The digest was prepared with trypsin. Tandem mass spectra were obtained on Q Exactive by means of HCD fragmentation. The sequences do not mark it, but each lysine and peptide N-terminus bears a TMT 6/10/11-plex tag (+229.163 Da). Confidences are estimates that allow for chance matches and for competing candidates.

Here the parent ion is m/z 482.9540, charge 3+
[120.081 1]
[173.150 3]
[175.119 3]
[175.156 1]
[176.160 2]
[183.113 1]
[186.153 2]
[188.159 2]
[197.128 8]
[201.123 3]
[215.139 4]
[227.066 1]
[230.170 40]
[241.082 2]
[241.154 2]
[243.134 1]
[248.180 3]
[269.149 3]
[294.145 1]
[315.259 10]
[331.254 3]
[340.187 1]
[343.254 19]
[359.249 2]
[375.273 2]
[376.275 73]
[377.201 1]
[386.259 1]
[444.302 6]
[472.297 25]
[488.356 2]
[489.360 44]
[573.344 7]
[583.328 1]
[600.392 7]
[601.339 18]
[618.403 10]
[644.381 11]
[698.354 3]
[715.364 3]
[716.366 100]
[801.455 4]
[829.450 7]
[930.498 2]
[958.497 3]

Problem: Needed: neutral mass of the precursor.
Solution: 1445.840 Da, which is the difference m/z − 1.00728 multiplied by 3.

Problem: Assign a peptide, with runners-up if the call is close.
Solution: LEEDLELK (99%)

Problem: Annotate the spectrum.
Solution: [(215.139, "int. LE-28"), (230.170, "cleaved tag"), (243.134, "int. LE"), (315.259, "a1"), (343.254, "b1"), (359.249, "y1-17"), (376.275, "y1"), (444.302, "a2"), (472.297, "b2"), (489.360, "y2"), (573.344, "a3"), (583.328, "b3-18"), (600.392, "y3-18"), (601.339, "b3"), (618.403, "y3"), (698.354, "b4-18"), (716.366, "b4"), (801.455, "a5"), (829.450, "b5"), (930.498, "a6"), (958.497, "b6")]

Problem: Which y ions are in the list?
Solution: y1, y2 and y3.

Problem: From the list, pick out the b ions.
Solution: b1, b2, b3, b4, b5 and b6.

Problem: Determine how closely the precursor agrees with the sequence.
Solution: Theoretical m/z = 482.9534, thus error = +1.3 ppm.